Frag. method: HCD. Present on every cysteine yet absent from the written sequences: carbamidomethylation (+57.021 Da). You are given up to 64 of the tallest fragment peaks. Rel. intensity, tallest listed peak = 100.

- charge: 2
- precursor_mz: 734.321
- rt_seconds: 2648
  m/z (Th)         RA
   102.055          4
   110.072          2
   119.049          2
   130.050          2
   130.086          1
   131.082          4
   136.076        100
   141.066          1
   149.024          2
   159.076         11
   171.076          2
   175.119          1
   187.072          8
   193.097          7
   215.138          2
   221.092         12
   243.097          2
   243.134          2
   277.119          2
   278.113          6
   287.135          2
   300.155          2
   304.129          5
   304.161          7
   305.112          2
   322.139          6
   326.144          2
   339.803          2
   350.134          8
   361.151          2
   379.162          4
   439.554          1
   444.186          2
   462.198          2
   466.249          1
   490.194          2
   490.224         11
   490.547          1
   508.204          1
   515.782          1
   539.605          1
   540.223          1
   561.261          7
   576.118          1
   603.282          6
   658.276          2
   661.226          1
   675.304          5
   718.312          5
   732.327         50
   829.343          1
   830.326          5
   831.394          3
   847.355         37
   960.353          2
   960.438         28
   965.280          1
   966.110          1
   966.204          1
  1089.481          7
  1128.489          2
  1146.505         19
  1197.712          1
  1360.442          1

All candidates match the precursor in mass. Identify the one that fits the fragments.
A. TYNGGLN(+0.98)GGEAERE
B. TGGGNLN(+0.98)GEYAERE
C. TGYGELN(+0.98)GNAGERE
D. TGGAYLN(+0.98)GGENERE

Answer: C
b and y ions that find a matching peak: 3 for A, 2 for B, 13 for C and 3 for D.

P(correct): 0.99
Explained peaks: 102.055 -> immonium E; 130.050 -> y1-18; 131.082 -> a2; 136.076 -> immonium Y; 141.066 -> b2-18; 159.076 -> b2; 187.072 -> int(GE); 193.097 -> int(GY-28); 215.138 -> int(EL-28); 221.092 -> int(GY); 243.134 -> int(EL); 278.113 -> int(GYG); 287.135 -> y2-17; 300.155 -> int(GEL); 304.129 -> b3-18; 304.161 -> y2; 322.139 -> b3; 350.134 -> int(YGE); 361.151 -> b4-18; 379.162 -> b4; 490.194 -> b5-18; 490.224 -> y4; 508.204 -> b5; 561.261 -> y5; 603.282 -> b6-18; 658.276 -> y6-17; 675.304 -> y6; 732.327 -> y7; 829.343 -> y8-18; 830.326 -> y8-17; 847.355 -> y8; 960.438 -> y9; 1089.481 -> y10; 1128.489 -> y11-18; 1146.505 -> y11